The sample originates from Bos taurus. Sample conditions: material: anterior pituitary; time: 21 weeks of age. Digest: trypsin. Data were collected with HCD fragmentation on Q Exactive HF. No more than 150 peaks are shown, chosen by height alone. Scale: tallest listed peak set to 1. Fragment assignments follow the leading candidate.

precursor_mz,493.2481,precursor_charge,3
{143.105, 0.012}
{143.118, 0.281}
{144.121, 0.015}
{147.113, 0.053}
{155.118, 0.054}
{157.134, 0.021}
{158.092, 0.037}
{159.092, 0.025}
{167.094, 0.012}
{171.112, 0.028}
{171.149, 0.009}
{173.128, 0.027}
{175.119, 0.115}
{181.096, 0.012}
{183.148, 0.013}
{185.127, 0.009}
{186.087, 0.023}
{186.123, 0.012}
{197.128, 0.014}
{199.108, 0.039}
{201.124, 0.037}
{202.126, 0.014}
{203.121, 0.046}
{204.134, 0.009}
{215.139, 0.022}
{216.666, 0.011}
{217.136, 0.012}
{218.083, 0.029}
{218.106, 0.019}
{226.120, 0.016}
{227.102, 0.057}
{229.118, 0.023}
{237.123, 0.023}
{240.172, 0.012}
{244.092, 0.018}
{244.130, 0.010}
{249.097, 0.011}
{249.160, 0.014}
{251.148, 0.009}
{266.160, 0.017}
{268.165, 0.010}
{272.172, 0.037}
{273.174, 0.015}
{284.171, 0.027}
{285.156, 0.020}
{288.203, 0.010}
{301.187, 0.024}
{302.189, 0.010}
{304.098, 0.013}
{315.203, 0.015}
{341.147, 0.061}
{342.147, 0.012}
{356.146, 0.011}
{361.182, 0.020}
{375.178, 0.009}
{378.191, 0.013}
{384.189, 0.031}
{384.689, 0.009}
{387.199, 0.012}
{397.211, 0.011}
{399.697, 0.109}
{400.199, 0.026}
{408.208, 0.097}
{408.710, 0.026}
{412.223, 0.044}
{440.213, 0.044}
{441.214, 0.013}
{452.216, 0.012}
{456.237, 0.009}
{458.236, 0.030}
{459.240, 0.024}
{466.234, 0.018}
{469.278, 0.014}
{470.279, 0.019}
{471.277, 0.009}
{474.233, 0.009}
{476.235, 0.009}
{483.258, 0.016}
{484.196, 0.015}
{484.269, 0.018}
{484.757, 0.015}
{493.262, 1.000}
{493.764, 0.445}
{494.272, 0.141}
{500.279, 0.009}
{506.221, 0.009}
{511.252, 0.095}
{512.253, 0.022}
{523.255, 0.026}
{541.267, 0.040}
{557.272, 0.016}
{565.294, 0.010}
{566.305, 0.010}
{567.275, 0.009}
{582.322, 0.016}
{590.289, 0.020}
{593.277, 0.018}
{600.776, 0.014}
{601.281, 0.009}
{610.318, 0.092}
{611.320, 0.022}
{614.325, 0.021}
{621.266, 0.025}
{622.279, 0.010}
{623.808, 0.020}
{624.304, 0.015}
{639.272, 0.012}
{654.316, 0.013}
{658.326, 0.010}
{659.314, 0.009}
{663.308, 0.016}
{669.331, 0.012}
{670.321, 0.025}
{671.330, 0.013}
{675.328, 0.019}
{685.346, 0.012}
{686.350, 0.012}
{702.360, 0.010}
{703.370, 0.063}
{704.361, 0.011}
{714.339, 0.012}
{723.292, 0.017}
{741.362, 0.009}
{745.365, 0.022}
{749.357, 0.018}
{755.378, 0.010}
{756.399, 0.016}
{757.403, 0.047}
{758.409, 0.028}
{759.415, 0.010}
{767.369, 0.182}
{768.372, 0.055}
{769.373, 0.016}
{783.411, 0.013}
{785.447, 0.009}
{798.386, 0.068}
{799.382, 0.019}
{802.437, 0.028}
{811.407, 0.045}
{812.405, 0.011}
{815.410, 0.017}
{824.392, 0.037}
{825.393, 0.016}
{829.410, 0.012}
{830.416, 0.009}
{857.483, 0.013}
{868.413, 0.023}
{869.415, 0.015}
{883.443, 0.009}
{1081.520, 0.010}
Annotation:
147.113 → y(1) +K
284.171 → y(2) +H
412.223 → y(3) +Q
541.267 → y(4) +E
670.321 → y(5) +E
767.369 → y(6) +P
384.189 → y(6)++
868.413 → y(7) +T
1081.520 → y(9) +NV
361.182 → y(9)+++
654.316 → y(11)++ +PE
171.112 → b(1) +[Carbamidomethyl]-L
268.165 → b(2) +P
397.211 → b(3) +E
511.252 → b(4) +N
610.318 → b(5) +V
266.160 → y(2)-H2O
523.255 → y(4)-H2O
749.357 → y(6)-H2O
375.178 → y(6)-H2O++
143.118 → a(1)
240.172 → a(2)
483.258 → a(4)
582.322 → a(5)
341.147 → internal PEN
356.146 → internal PEE
440.213 → internal PENV
144.121 → a(1) 13C
342.147 → internal PEN 13C
384.689 → y(6)++ 13C
441.214 → internal PENV 13C
512.253 → b(4) 13C
611.320 → b(5) 13C
671.330 → y(5) 13C
768.372 → y(6) 13C
769.373 → y(6) 13C2
869.415 → y(7) 13C
Top candidate: [Carbamidomethyl]-LPENVTPEEQHK, good, 90%
Elemental formula: C63H100N18O23
Calculated mass: 1476.7209 Da
Measured neutral mass: 1476.722 Da
Stretches of unproven order: none